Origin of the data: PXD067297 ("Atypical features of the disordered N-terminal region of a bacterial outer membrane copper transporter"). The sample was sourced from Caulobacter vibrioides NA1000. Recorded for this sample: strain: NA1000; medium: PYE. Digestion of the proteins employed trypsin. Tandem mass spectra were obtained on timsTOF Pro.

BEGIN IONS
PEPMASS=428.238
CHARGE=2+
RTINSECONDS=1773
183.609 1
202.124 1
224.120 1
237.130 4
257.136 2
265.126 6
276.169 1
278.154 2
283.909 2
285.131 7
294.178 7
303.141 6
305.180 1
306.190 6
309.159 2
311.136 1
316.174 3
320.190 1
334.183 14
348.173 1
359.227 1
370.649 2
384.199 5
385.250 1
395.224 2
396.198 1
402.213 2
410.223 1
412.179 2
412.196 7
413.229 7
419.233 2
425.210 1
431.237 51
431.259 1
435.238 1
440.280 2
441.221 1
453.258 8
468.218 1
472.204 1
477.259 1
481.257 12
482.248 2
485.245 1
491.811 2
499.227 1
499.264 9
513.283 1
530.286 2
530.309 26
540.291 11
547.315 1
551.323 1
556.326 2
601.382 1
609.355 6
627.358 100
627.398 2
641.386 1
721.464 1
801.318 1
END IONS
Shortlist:
1. EVPVHFK [0.95]
Mods: none; Formula: C41H62N10O10; Theoretical neutral mass: 854.4650 Da; Intensity explained: 59%; Bond coverage: 4 of 6; Species: Caulobacter vibrioides; Measured neutral mass: 854.461 Da; Order not shown by the fragments: E1-V2, F6-K7
Ion assignments: 294.178 y2, 431.237 y3, 530.309 y4, 627.358 y5, 276.169 y2-H2O, 413.229 y3-H2O, 513.283 y4-NH3, 419.233 parent-H2O++, 481.257 internal PVHF